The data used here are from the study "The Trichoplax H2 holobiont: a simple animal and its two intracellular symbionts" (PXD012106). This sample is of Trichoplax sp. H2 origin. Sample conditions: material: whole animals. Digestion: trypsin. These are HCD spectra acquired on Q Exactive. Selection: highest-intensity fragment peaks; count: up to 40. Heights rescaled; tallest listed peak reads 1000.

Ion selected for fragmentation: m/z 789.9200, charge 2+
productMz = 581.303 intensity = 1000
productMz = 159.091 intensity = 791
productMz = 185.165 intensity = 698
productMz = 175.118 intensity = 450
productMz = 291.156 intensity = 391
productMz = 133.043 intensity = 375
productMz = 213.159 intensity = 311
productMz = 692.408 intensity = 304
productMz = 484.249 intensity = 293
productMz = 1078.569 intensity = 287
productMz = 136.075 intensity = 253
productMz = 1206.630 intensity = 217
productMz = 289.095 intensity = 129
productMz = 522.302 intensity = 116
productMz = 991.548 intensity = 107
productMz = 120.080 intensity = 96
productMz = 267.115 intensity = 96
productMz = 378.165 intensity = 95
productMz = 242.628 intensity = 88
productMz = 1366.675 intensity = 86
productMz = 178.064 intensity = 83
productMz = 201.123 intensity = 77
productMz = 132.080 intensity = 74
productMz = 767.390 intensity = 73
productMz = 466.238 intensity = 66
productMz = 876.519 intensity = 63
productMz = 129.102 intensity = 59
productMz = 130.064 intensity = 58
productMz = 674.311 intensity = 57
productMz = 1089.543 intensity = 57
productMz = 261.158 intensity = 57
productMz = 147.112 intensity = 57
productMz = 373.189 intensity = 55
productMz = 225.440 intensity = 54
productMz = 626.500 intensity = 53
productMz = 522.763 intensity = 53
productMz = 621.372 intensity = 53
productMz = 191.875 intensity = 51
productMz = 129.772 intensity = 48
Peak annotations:
133.04: immonium C(cam)
136.08: immonium Y
175.12: y1
185.17: a2
213.16: b2
289.10: internal C[Carbamidomethyl]Q
373.19: b3
522.30: y4
621.37: y5
692.41: y6
876.52: y8
991.55: y9
1206.63: y11
1366.68: y12
Proposed peptide: VLC[Carbamidomethyl]QSDAIAVYLAR (99%)
Mass error: +1.2 ppm
Matched intensity: 44%
Cleavages seen: 8 of 13
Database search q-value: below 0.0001
Observed mass: 1577.825 Da
Residues whose order the peaks leave open: V1-L2, Q4-S5, A7-I8, Y11-A13